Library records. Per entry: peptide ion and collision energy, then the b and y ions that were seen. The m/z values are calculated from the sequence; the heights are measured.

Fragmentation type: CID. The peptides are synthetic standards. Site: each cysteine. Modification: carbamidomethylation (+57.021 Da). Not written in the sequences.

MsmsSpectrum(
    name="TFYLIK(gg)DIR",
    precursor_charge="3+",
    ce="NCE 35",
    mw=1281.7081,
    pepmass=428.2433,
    msms={
    175.119: (2, "y1+"),
    249.123: (17, "b2+"),
    288.203: (19, "y2+"),
    323.188: (23, "y4++"),
    379.730: (10, "y5++"),
    403.230: (12, "y3+"),
    412.187: (4, "b3+"),
    436.272: (3, "y6++"),
    498.263: (4, "b7++"),
    517.803: (100, "y7++"),
    525.271: (6, "b4+"),
    591.338: (6, "y8++"),
    638.355: (4, "b5+"),
    645.368: (5, "y4+"),
    758.452: (3, "y5+")
}
)

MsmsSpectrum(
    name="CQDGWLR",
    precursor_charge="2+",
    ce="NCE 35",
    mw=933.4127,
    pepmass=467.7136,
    msms={
    175.119: (14, "y1+"),
    288.203: (31, "y2+"),
    289.096: (26, "b2+"),
    387.698: (7, "y6++"),
    404.123: (14, "b3+"),
    461.145: (2, "b4+"),
    474.282: (7, "y3+"),
    531.304: (36, "y4+"),
    646.331: (100, "y5+"),
    647.224: (21, "b5+"),
    760.308: (7, "b6+"),
    774.389: (5, "y6+")
}
)

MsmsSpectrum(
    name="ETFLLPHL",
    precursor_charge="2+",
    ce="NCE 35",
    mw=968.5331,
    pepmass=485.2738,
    msms={
    231.098: (4, "b2+"),
    269.161: (100, "y2+"),
    366.214: (81, "y3+"),
    370.229: (10, "y6++"),
    378.166: (4, "b3+"),
    419.727: (5, "b7++"),
    479.298: (31, "y4+"),
    491.250: (2, "b4+"),
    592.382: (15, "y5+"),
    604.334: (5, "b5+"),
    739.450: (14, "y6+")
}
)

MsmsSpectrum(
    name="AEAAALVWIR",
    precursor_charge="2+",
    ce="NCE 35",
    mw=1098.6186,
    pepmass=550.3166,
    msms={
    175.119: (42, "y1+"),
    201.087: (30, "b2+"),
    272.124: (27, "b3+"),
    288.203: (32, "y2+"),
    343.161: (19, "b4+"),
    343.721: (3, "y5++"),
    379.240: (4, "y6++"),
    414.198: (33, "b5+"),
    450.277: (17, "y8++"),
    474.282: (100, "y3+"),
    527.282: (74, "b6+"),
    573.351: (88, "y4+"),
    626.351: (64, "b7+"),
    686.435: (69, "y5+"),
    757.472: (51, "y6+"),
    812.430: (36, "b8+"),
    828.509: (23, "y7+"),
    899.546: (41, "y8+"),
    925.514: (37, "b9+")
}
)

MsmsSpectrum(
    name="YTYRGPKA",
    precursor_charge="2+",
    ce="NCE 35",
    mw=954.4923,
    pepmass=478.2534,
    msms={
    218.150: (5, "y2+"),
    265.118: (48, "b2+"),
    292.645: (5, "b4++"),
    315.203: (5, "y3+"),
    346.198: (19, "y6++"),
    369.682: (14, "b6++"),
    372.224: (12, "y4+"),
    396.722: (33, "y7++"),
    428.182: (31, "b3+"),
    433.730: (98, "b7++"),
    528.325: (10, "y5+"),
    584.283: (24, "b4+"),
    641.304: (14, "b5+"),
    691.389: (100, "y6+"),
    738.357: (7, "b6+"),
    792.436: (24, "y7+")
}
)

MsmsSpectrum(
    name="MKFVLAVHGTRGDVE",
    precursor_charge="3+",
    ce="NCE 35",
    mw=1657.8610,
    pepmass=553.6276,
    msms={
    260.143: (4, "b2+"),
    407.211: (3, "b3+"),
    435.707: (5, "y8++"),
    463.768: (1, "b8++"),
    485.241: (1, "y9++"),
    520.760: (1, "y10++"),
    577.302: (5, "y11++"),
    626.836: (10, "y12++"),
    700.370: (100, "y13++"),
    706.877: (1, "b13++"),
    733.348: (7, "y7+"),
    756.411: (4, "b14++"),
    764.418: (6, "y14++"),
    789.469: (2, "b7+"),
    870.406: (5, "y8+"),
    969.475: (1, "y9+")
}
)

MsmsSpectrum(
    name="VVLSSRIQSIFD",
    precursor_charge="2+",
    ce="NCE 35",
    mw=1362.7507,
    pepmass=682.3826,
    msms={
    199.144: (1, "b2+"),
    281.113: (56, "y2+"),
    312.228: (2, "b3+"),
    394.197: (4, "y3+"),
    399.260: (2, "b4+"),
    442.272: (2, "b8++"),
    481.229: (26, "y4+"),
    486.292: (7, "b5+"),
    542.330: (22, "b10++"),
    583.314: (17, "y10++"),
    609.288: (13, "y5+"),
    615.864: (59, "b11++"),
    642.393: (7, "b6+"),
    722.372: (5, "y6+"),
    755.477: (20, "b7+"),
    878.473: (2, "y7+"),
    883.536: (73, "b8+"),
    965.505: (5, "y8+"),
    970.568: (14, "b9+"),
    1052.537: (9, "y9+"),
    1083.652: (100, "b10+"),
    1165.621: (7, "y10+")
}
)

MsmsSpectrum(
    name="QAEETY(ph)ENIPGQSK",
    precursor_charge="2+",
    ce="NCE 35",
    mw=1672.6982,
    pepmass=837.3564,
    msms={
    362.203: (2, "y3+"),
    372.206: (1, "y7++"),
    419.225: (3, "y4+"),
    458.188: (1, "b4+"),
    516.278: (100, "y5+"),
    558.242: (4, "y9++"),
    559.236: (2, "b5+"),
    608.766: (2, "y10++"),
    629.362: (4, "y6+"),
    673.287: (3, "y11++"),
    737.809: (1, "y12++"),
    743.405: (5, "y7+"),
    773.327: (13, "y13++"),
    802.266: (5, "b6+"),
    872.447: (6, "y8+"),
    931.308: (1, "b7+"),
    1045.351: (1, "b8+"),
    1115.477: (7, "y9+"),
    1158.435: (19, "b9+"),
    1216.525: (5, "y10+"),
    1440.568: (1, "b12+")
}
)

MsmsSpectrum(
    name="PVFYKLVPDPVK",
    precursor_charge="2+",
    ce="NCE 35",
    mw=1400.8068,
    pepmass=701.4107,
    msms={
    246.181: (2, "y2+"),
    343.234: (72, "y3+"),
    344.197: (25, "b3+"),
    448.284: (3, "y8++"),
    458.261: (3, "y4+"),
    472.784: (2, "b8++"),
    507.260: (14, "b4+"),
    529.816: (3, "y9++"),
    530.297: (2, "b9++"),
    555.314: (62, "y5+"),
    578.824: (6, "b10++"),
    603.350: (49, "y10++"),
    628.358: (2, "b11++"),
    635.355: (18, "b5+"),
    652.884: (7, "y11++"),
    654.382: (36, "y6+"),
    748.439: (26, "b6+"),
    767.466: (50, "y7+"),
    847.508: (80, "b7+"),
    895.561: (26, "y8+"),
    944.560: (4, "b8+"),
    1058.625: (26, "y9+"),
    1059.587: (100, "b9+"),
    1156.640: (1, "b10+"),
    1205.693: (23, "y10+"),
    1255.708: (11, "b11+")
}
)

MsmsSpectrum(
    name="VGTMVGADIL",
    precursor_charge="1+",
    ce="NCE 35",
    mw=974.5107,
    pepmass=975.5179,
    msms={
    389.185: (3, "b4+"),
    488.254: (11, "b5+"),
    545.275: (1, "b6+"),
    587.340: (16, "y6+"),
    616.312: (8, "b7+"),
    718.380: (4, "y7+"),
    731.339: (37, "b8+"),
    819.428: (4, "y8+"),
    844.423: (100, "b9+"),
    876.450: (5, "y9+")
}
)

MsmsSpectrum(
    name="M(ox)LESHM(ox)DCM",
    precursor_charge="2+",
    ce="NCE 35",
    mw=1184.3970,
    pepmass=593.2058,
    msms={
    261.127: (17, "b2+"),
    310.089: (9, "y2+"),
    390.169: (13, "b3+"),
    425.116: (2, "y3+"),
    438.665: (6, "b7++"),
    463.146: (4, "y7++"),
    477.201: (7, "b4+"),
    518.680: (100, "b8++"),
    519.688: (13, "y8++"),
    572.151: (15, "y4+"),
    614.260: (2, "b5+"),
    709.210: (4, "y5+"),
    761.296: (4, "b6+"),
    796.242: (25, "y6+"),
    876.323: (18, "b7+"),
    925.285: (28, "y7+"),
    1036.353: (5, "b8+")
}
)

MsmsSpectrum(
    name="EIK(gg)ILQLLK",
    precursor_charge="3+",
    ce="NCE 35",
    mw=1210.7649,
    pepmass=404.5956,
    msms={
    147.113: (11, "y1+"),
    243.134: (4, "b2+"),
    251.173: (9, "y4++"),
    260.197: (19, "y2+"),
    299.682: (3, "b4++"),
    307.715: (49, "y5++"),
    356.224: (8, "b5++"),
    364.257: (10, "y6++"),
    373.281: (36, "y3+"),
    420.253: (1, "b6++"),
    476.795: (2, "b7++"),
    485.272: (14, "b3+"),
    501.340: (100, "y4+"),
    533.337: (2, "b8++"),
    598.356: (2, "b4+"),
    614.424: (53, "y5+"),
    727.508: (3, "y6+")
}
)

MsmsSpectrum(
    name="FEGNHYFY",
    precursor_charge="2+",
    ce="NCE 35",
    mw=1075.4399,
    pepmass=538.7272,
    msms={
    182.081: (36, "y1+"),
    277.118: (38, "b2+"),
    329.150: (21, "y2+"),
    334.140: (1, "b3+"),
    374.656: (3, "b6++"),
    448.183: (26, "b4+"),
    465.193: (2, "y7++"),
    492.213: (4, "y3+"),
    585.242: (9, "b5+"),
    629.272: (3, "y4+"),
    743.315: (2, "y5+"),
    748.305: (31, "b6+"),
    800.336: (94, "y6+"),
    895.373: (100, "b7+"),
    929.379: (7, "y7+")
}
)